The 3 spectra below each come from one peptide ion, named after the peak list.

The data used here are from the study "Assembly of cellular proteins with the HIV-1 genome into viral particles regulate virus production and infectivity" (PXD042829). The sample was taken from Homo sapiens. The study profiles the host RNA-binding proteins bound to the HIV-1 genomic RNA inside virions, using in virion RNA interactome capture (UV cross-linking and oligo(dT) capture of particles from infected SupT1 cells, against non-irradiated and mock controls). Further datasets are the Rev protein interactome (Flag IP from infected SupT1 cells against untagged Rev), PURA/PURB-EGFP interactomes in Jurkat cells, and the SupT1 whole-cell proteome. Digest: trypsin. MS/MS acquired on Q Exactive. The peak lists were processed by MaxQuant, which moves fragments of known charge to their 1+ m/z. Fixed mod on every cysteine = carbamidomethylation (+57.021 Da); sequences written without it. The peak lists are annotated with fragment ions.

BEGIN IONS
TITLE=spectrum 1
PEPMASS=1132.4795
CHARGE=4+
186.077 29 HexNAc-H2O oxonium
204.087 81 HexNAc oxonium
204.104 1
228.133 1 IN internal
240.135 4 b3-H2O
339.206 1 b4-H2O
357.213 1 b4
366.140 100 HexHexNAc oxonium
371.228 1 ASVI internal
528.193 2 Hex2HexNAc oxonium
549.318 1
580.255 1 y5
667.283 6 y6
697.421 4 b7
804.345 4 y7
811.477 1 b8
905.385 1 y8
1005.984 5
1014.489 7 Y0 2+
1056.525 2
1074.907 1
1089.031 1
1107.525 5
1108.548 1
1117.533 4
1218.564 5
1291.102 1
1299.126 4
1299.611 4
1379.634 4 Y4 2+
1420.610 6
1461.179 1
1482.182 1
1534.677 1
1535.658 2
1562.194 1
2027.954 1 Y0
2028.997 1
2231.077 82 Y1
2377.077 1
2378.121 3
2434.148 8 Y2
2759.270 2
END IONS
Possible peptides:
1. VASVININPNTTHSTGSCR with an N-glycan of about 2499 Da, composition not settled (0.90)
Precursor neutral mass: 4525.889 Da

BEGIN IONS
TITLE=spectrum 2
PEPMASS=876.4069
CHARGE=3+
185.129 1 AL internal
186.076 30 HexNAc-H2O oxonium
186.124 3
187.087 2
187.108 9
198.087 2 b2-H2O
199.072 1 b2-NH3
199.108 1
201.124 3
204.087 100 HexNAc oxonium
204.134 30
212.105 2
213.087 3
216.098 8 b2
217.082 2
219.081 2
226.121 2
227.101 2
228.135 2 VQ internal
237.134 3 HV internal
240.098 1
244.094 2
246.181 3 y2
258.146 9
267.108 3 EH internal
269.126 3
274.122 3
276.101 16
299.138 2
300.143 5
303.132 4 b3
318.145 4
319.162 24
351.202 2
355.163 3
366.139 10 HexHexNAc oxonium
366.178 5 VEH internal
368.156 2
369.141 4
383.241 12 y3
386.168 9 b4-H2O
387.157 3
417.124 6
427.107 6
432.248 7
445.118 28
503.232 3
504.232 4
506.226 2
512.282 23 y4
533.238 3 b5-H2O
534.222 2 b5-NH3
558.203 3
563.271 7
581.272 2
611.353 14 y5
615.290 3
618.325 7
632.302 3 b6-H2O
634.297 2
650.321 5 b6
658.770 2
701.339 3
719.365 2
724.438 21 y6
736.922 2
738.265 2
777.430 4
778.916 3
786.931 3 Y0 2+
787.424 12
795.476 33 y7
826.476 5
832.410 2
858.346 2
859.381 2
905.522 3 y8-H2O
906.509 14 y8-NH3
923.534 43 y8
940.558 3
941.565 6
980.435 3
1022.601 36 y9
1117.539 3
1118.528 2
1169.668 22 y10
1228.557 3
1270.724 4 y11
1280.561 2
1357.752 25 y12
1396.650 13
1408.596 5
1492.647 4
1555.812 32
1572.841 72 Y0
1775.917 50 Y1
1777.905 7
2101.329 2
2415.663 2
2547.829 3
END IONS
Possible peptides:
1. TN(HexNAc2Hex4)STFVQALVEHVK (0.90)
Mods: an N-glycan of composition HexNAc2Hex4 on N2; Calculated mass: 2626.2008 Da; Mass error: -0.7 ppm; Protein's organism: Homo sapiens; Precursor neutral mass: 2626.199 Da

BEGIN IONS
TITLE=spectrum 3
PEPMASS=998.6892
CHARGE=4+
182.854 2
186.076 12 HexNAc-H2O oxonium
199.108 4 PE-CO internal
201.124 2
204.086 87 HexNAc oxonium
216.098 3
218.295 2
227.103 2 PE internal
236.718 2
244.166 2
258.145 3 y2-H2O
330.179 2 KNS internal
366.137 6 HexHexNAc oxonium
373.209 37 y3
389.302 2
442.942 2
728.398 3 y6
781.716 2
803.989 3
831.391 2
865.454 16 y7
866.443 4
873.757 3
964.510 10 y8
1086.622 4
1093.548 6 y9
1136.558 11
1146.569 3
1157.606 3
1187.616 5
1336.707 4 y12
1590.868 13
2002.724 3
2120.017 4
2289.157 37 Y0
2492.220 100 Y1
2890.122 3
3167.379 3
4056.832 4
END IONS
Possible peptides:
1. IFDKN(HexNAc2Hex8)STFGSVEVHNLQPEK (0.90)
Mods: an N-glycan of composition HexNAc2Hex8 on N5; Calculated mass: 3990.7250 Da; Mass error: +0.7 ppm; Protein's organism: Homo sapiens; Precursor neutral mass: 3990.728 Da